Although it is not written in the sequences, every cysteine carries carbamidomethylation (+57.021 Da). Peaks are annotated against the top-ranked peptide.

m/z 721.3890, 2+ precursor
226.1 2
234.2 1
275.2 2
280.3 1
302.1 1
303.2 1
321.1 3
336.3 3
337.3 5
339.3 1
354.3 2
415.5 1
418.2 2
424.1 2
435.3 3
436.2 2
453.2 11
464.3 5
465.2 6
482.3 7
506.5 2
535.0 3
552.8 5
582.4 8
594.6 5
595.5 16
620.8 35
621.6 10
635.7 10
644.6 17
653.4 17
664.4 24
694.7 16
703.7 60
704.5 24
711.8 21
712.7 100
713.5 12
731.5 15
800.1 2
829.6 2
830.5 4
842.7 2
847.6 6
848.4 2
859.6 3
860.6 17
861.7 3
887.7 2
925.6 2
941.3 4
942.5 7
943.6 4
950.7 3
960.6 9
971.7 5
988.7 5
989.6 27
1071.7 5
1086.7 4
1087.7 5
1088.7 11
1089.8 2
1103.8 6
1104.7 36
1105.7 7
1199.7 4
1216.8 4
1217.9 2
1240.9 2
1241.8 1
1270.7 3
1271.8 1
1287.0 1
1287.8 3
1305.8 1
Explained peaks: 354.3 y3 +QAK[+8.0142], 482.3 y4 +Q, 595.5 y5 +L, 731.5 y6 +K[+8.0142], 860.6 y7 +E, 989.6 y8 +E, 1104.7 y9 +D, 552.8 y9^2, 1240.9 y10 +K[+8.0142], 620.8 y10^2, 664.4 y11^2 +S, 453.2 b4, 582.4 b5 +E, 847.6 b7 +EK[+8.0142], 960.6 b8 +L, 1088.7 b9 +Q, 1216.8 b10 +Q, 1287.8 b11 +A, 644.6 b11^2, 336.3 y3-18, 337.3 y3-17, 464.3 y4-18, 842.7 y7-18, 971.7 y8-18, 1086.7 y9-18, 1087.7 y9-17, 321.1 b3-17, 435.3 b4-18, 830.5 b7-17, 942.5 b8-18, 1071.7 b9-17, 1199.7 b10-17, 1270.7 b11-17, 712.7 p-18^2, 848.4 b7 M+1, 861.7 y7 M+1, 1089.8 b9 M+1, 1105.7 y9 M+1, 1217.9 b10 M+1, 1241.8 y10 M+1, 1271.8 b11-17 M+1
Best candidate: NSK[+8.0142]DEEK[+8.0142]LQQAK[+8.0142], probability 99%
PTMs: a heavy SILAC label on K3, a heavy SILAC label on K7 and a heavy SILAC label on K12
Calculated mass: 1440.7635 Da
Precursor error: -0.0 ppm
Matched intensity: 65%
Bonds covered: 11 of 11
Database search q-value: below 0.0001
Source protein: Serine hydroxymethyltransferase (glyA, A6QIV7)
Location: 387-398
Protein's organism: Staphylococcus aureus
Observed mass: 1440.763 Da
Order taken from the database: none

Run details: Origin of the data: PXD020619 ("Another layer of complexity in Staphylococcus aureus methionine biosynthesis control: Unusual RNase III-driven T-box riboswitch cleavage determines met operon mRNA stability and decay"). Origin (species): Staphylococcus aureus subsp. aureus str. Newman. Enzyme used for proteolysis: trypsin. Fragment masses are of low resolution, good to about 0.5 m/z.